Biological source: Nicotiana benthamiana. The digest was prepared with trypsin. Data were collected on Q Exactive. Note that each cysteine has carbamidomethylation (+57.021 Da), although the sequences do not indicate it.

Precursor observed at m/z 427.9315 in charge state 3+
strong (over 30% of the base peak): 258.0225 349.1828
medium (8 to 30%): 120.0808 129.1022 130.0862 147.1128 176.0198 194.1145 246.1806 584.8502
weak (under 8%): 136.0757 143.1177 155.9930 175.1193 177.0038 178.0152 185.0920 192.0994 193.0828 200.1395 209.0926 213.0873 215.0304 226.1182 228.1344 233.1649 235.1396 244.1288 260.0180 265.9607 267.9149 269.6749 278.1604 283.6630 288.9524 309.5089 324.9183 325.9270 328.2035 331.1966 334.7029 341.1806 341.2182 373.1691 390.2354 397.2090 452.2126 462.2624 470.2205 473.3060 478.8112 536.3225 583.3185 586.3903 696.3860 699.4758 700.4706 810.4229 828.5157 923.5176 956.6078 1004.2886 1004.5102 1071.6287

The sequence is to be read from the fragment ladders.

A neutral mass of 1280.773 Da follows from the precursor at m/z 427.9315 with charge 3+.

y ladder, read from the C-terminal end, beginning with water plus a proton (19.018):
y1 147.1128: +128.0950 = K
y2 246.1806: +99.0678 = V
y4 473.3060: +227.1254 = tentatively A + R, or L/I + N, or Q + V, order unknown
y5 586.3903: +113.0843 = L/I
y6 699.4758: +113.0855 = L/I
y7 828.5157: +129.0399 = E
y8 956.6078: +128.0921 = K
y9 1071.6287: +115.0209 = D
Between the last y ion and the whole peptide (MH+): 210.15 = tentatively L/I + P, order unknown

b series, read from the N-terminus, starting from a proton (1.007):
b(n) 696.3860: +695.3787 = an unassigned stretch
b(n) 923.5176: +227.1316 = tentatively A + R, or L/I + N, or Q + V, order unknown
Beyond the last b ion, up to the whole peptide (MH+, less water): 340.25 = an unassigned stretch

The complement of y 473.3060 lies 114.04 from b 923.5176: N
The complement of y 246.1806 lies 113.09 from b 923.5176: L/I

The steps fix <210.15>DKELLNLVK, where a mass stands for residues that they leave open. L is written for L/I.

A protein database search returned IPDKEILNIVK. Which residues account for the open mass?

210.15 = IP (calculated 210.137)
The peptide's calculated mass is 1280.770 Da.

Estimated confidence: 99%
Matched peaks: 129.1022 is y1-H2O | 130.0862 is y1-NH3 | 147.1128 is y1 | 246.1806 is y2 | 341.1806 is internal PDK | 341.2182 is internal ILN | 373.1691 is internal DKE | 390.2354 is y10 3+ | 462.2624 is b8 2+ | 470.2205 is internal PDKE | 473.3060 is y4 | 478.8112 is y8 2+ | 536.3225 is y9 2+ | 584.8502 is y10 2+ | 586.3903 is y5 | 696.3860 is b6 | 699.4758 is y6 | 828.5157 is y7 | 923.5176 is b8 | 956.6078 is y8 | 1071.6287 is y9